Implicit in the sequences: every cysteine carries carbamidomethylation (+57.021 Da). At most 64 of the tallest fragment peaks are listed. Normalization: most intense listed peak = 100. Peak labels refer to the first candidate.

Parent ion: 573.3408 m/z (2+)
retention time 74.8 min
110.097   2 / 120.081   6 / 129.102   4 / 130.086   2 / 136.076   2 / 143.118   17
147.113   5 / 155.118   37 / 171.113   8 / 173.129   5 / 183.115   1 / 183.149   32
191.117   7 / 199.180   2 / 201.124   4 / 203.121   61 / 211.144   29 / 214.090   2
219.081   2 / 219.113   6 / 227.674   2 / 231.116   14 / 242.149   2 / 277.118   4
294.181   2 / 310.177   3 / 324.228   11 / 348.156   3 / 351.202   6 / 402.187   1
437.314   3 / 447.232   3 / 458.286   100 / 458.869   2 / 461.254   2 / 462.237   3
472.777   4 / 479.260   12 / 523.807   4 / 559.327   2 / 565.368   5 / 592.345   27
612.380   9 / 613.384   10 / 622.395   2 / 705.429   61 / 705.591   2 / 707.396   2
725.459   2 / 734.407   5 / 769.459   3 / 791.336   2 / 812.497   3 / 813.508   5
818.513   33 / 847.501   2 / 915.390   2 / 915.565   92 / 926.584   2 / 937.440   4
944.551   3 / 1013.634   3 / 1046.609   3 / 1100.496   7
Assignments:
147.113,y1
294.181,y2
351.202,y3
479.260,y4
592.345,y5
705.429,y6
818.513,y7
915.565,y8
458.286,y8^2+
1046.609,y9
523.807,y9^2+
231.116,b2
129.102,y1-18
130.086,y1-17
461.254,y4-18
462.237,y4-17
203.121,a2
183.149,internal PL-28
211.144,internal PL
242.149,internal IQ
324.228,internal PLI
437.314,internal PLII
565.368,internal PLIIQ
622.395,internal PLIIQG
120.081,imm. F
Best candidate: VMPLIIQGFK
Posterior probability: 0.99
Chemical formula: C55H92N12O12S
Explained intensity: 74%
Bond coverage: 9 of 9
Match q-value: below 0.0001
Protein: Selenide, water dikinase 1 (SEPHS1, P49903)
Position in protein: 140-149
Measured neutral mass: 1144.667 Da

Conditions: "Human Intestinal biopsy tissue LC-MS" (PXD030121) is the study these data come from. Taxonomy: Homo sapiens. Sample conditions: material: colon biopsy tissue; clinical group: severe ulcerative colitis; treatment: none (no infliximab history). Digestion protease: trypsin. Fragmentation was carried out by HCD, with Orbitrap Exploris 480 as the instrument.